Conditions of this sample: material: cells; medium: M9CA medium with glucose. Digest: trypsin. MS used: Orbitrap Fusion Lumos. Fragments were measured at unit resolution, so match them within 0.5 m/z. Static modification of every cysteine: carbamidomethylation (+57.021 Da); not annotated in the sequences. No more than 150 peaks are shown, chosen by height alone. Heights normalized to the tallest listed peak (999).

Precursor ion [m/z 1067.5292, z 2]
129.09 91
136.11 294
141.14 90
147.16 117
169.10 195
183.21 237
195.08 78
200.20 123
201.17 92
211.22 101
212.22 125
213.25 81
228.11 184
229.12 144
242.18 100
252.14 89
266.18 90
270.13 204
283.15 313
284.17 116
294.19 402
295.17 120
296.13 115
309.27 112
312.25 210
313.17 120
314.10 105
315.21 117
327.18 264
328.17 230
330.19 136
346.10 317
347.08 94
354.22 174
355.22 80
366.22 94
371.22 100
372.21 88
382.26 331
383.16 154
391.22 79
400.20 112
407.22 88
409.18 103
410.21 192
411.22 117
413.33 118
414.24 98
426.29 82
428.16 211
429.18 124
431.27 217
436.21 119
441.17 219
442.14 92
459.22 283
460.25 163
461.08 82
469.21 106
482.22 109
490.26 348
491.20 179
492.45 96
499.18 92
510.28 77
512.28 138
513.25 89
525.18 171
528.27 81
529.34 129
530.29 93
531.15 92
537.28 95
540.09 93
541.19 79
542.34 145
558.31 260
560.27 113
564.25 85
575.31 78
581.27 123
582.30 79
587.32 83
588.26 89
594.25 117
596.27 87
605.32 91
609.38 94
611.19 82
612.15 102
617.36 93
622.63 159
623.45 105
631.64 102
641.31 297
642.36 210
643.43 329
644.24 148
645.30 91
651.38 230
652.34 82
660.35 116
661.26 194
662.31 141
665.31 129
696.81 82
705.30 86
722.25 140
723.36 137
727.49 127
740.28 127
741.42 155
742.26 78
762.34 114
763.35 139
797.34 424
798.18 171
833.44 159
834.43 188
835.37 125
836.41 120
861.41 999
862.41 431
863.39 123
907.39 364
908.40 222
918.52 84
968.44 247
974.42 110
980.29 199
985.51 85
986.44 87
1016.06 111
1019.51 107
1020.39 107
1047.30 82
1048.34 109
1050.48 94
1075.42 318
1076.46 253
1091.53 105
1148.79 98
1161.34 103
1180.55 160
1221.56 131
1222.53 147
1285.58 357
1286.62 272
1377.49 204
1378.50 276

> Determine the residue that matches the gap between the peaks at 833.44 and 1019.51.
The residue mass of tryptophan (W) is 186.08, which matches the gap of 186.07.

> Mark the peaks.
y(1)-H2O 129.09 | y(1) 147.16 | y(2) 294.19 | b(3) 346.10 | b(4)-H2O 441.17 | b(4) 459.22 | y(4) 490.26 | b(5) 558.31 | y(5)-NH3 587.32 | b(6)-H2O 641.31 | y(6)-H2O 643.43 | y(6)-H2O isotope 644.24 | y(7) 762.34 | b(8)-H2O 797.34 | b(8)-H2O isotope 798.18 | y(8) 833.44 | y(9) 1019.51

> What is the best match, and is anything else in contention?
ETDLVTVGNDAWATGNPVFK - 99%

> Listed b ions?
b3, b4 and b5.

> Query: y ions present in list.
y1, y2, y4, y7, y8 and y9.

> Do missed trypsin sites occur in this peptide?
There are none.

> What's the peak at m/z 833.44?
At m/z 833.44 the ion is y(8), which denotes the last 8 residues (ATGNPVFK), charge 1+.